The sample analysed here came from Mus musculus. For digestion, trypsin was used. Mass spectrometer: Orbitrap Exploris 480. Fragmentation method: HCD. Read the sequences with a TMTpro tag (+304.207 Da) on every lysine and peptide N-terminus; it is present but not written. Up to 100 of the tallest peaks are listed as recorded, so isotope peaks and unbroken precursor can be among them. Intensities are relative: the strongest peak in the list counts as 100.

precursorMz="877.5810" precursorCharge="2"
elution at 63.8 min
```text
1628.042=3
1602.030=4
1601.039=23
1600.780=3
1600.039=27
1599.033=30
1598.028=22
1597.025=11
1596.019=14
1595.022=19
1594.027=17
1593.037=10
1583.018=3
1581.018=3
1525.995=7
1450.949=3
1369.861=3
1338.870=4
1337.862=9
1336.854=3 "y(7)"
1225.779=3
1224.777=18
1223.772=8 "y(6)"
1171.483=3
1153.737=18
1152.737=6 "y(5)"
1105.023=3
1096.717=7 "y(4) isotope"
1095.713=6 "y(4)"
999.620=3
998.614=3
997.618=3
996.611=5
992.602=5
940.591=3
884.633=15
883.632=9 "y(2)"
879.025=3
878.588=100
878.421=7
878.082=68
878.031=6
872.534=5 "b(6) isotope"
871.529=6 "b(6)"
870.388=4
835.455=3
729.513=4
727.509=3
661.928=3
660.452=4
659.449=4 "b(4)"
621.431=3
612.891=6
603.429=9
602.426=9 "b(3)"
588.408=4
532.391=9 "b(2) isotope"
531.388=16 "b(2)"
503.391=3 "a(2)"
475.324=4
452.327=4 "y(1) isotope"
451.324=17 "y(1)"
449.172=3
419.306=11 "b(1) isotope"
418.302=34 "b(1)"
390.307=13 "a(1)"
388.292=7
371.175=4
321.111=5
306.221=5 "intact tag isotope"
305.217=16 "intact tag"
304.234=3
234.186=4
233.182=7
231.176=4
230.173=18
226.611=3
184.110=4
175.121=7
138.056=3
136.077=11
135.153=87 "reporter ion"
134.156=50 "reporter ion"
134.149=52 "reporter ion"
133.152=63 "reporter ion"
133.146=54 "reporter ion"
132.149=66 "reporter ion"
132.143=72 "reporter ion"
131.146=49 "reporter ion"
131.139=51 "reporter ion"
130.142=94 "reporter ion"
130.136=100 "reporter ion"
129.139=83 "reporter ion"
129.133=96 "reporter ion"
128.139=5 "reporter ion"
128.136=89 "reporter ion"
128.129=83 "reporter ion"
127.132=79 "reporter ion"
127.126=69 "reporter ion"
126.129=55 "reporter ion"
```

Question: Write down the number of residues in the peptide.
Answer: Length: 8 residues.

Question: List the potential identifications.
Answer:
* LIAGPDKK, probability 0.99

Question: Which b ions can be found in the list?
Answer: b1, b2, b3, b4 and b6.